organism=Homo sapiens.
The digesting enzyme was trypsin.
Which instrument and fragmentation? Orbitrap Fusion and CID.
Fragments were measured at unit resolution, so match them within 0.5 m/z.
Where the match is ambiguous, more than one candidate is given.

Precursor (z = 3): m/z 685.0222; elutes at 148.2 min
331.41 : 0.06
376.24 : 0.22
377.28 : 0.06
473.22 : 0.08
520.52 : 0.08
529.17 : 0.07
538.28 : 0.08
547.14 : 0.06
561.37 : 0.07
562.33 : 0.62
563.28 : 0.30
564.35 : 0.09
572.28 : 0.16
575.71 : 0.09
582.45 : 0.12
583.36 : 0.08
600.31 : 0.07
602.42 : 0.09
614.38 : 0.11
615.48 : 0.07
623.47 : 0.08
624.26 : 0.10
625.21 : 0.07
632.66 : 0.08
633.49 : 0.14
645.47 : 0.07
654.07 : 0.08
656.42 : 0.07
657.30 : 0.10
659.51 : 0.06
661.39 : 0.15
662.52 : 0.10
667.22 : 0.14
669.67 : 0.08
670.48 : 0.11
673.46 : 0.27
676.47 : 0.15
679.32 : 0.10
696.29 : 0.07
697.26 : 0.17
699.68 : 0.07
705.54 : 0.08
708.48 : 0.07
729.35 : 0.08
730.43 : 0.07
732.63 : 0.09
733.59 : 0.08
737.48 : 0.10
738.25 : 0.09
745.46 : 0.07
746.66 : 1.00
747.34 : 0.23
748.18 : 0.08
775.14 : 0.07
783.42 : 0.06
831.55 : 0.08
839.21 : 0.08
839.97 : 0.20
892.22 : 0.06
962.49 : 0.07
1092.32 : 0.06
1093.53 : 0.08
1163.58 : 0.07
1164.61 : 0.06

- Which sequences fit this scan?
  EPLMEEYSIATQVWK[TMT6plex]
Match probability: 99%

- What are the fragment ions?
  376.24 (y1), 377.28 (y1 13C), 562.33 (y2), 563.28 (y2 13C), 572.28 (a5 or y8-H2O^2), 582.45 (b10^2), 600.31 (b5), 661.39 (y3), 679.32 (precursor-H2O^3), 697.26 (b12^2), 729.35 (b6), 737.48 (b13-H2O^2), 746.66 (b13^2), 839.21 (b14^2), 892.22 (b7), 962.49 (y14^2), 1092.32 (b9), 1163.58 (b10), 1164.61 (b10 13C)